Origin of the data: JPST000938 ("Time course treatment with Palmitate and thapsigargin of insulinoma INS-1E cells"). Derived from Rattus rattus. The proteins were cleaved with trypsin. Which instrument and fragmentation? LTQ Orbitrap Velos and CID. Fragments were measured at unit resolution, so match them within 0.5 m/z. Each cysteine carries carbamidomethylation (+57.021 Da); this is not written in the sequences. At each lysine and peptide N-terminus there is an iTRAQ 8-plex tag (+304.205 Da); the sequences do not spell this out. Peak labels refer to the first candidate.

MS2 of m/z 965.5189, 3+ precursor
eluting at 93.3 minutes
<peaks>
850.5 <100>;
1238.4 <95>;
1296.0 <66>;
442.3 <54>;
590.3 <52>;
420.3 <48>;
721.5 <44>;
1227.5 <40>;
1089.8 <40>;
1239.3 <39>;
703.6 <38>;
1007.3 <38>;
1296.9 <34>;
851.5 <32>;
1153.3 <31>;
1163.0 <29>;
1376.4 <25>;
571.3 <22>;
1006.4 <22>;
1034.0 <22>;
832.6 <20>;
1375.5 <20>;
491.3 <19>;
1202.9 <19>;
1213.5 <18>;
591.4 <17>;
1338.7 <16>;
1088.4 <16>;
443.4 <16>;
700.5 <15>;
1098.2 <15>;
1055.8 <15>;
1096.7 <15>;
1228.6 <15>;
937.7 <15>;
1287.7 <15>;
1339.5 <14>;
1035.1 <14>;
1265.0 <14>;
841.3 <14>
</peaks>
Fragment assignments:
* 442.3 = y4
* 571.3 = y5
* 700.5 = y6
* 1096.7 = y18++
* 1153.3 = y19++
* 1202.9 = y20++
* 1238.4 = y21++
* 420.3 = b1
* 491.3 = b2
* 590.3 = b3
* 703.6 = b4
* 1034.0 = b15++
* 1098.2 = b16++
* 1163.0 = b17++
* 1227.5 = b18++
* 832.6 = b12-H2O++
* 443.4 = y4 isotope
* 591.4 = b3 isotope
ID: DAVIYP[Oxidation]ILVEFTREVEEEPGLR
Conf.: 0.25
Close rivals: another sequence or form - 0.75